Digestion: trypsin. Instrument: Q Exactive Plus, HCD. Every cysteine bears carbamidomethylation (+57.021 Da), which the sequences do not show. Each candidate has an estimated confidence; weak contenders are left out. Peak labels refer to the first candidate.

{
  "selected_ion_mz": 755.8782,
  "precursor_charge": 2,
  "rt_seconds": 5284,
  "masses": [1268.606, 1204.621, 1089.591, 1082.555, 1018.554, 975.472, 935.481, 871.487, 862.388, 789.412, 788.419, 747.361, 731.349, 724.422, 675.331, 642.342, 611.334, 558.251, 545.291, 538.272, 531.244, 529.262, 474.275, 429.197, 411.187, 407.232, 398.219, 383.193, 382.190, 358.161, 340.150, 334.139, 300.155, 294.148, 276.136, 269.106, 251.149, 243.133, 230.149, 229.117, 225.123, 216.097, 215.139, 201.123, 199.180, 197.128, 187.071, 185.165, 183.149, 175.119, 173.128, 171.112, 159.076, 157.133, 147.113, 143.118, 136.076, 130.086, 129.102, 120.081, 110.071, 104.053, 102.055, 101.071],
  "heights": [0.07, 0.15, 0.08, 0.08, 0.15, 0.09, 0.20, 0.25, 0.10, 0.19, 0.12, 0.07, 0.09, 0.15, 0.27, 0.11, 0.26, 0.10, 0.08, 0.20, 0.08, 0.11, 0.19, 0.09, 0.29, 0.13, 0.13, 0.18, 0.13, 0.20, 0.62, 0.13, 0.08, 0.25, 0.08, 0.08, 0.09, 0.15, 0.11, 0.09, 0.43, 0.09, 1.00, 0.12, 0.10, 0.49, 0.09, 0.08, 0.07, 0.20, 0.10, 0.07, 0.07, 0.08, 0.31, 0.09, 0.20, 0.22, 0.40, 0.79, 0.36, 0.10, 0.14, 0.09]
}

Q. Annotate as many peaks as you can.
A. 147.113 = y1, 294.148 = y2, 407.232 = y3, 538.272 = y4, 675.331 = y5, 788.419 = y6, 935.481 = y7, 1082.555 = y8, 1268.606 = y10, 243.133 = b2, 358.161 = b3, 429.197 = b4, 129.102 = y1-H2O, 130.086 = y1-NH3, 230.149 = y2-CH4SO, 276.136 = y2-H2O, 474.275 = y4-CH4SO, 611.334 = y5-CH4SO, 871.487 = y7-CH4SO, 1018.554 = y8-CH4SO, 1089.591 = y9-CH4SO, 1204.621 = y10-CH4SO, 225.123 = b2-H2O, 340.150 = b3-H2O, 411.187 = b4-H2O, 558.251 = b5-H2O, 102.055 = a1, 215.139 = a2, 747.361 = p-NH3++, 159.076 = internal DA-CO, 187.071 = internal DA, 201.123 = internal LD-CO, 229.117 = internal LD, 251.149 = internal LH, 269.106 = internal HM, 300.155 = internal LDA, 334.139 = internal DAF, 382.190 = internal LHM, 398.219 = internal FLH, 529.262 = internal FLHM, 104.053 = imm. M, 110.071 = imm. H, 120.081 = imm. F

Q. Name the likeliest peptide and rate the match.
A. ELDAFFLHMLM[Oxidation]K
ID confidence: 99%
Alternatives: none

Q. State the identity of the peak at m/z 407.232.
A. The ion observed at m/z 407.232 is y3. It represents the last 3 residues (LMK), charge 1+.

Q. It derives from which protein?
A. Secretagogin (SCGN, O76038), residues 36 to 47.